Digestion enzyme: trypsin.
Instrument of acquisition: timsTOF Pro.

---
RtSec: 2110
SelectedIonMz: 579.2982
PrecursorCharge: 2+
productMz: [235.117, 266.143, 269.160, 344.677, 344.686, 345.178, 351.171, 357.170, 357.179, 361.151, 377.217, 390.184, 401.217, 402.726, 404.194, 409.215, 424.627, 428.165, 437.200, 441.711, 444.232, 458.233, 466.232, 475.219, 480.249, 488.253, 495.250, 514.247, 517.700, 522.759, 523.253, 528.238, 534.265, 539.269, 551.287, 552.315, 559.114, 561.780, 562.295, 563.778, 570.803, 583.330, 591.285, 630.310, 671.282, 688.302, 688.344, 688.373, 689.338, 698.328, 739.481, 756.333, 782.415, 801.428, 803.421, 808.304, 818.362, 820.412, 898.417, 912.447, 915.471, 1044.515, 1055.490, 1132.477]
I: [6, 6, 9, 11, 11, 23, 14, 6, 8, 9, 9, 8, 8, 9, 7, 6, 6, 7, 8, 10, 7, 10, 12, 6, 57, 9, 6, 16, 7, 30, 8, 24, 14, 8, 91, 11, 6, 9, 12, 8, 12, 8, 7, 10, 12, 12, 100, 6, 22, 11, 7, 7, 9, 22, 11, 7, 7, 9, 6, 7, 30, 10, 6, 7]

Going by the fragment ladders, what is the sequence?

Precursor m/z = 579.2982, charge = 2+, neutral mass = 1156.582 Da.

y ladder (C-terminus first), start = water + proton (19.018):
y ion 409.215: +390.197 = a gap of unknown composition
y ion 480.249: +71.034 = A
y ion 551.287: +71.038 = A
y ion 688.344: +137.057 = H
y ion 801.428: +113.084 = L/I
y ion 915.471: +114.043 = N
y ion 1044.515: +129.044 = E
The gap from the last y ion to the whole peptide (MH+) is 113.07, which corresponds to L/I

Start at 1.007 (a proton) and follow the b series from the N-terminus:
b ion 357.170: +356.163 = a gap of unknown composition
b ion 820.412: +463.242 = a gap of unknown composition
Remainder from the last b ion to MH+ minus water: 319.17 = a gap, perhaps R + Y

Across the two ladders, b 820.412 to the complement of y 409.215: 71.03 = A

That gives LENLHAAA<gap 319.17>; these steps do not settle the rest. Mass does not tell L from I, so L stands for either.

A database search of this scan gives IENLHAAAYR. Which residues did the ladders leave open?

319.17: YR, 319.164 by calculation
The whole peptide comes to 1156.599 Da, against 1156.582 measured.

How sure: secure
Explained peaks: y6++ at 344.677, internal HAAA at 351.171, b3 at 357.170, y7++ at 401.217, y3 at 409.215, y8++ at 458.233, y4 at 480.249, y9-NH3++ at 514.247, y9++ at 522.759, y5-NH3 at 534.265, y5 at 551.287, y6 at 688.344, y7 at 801.428, b8 at 820.412, y8 at 915.471, y9 at 1044.515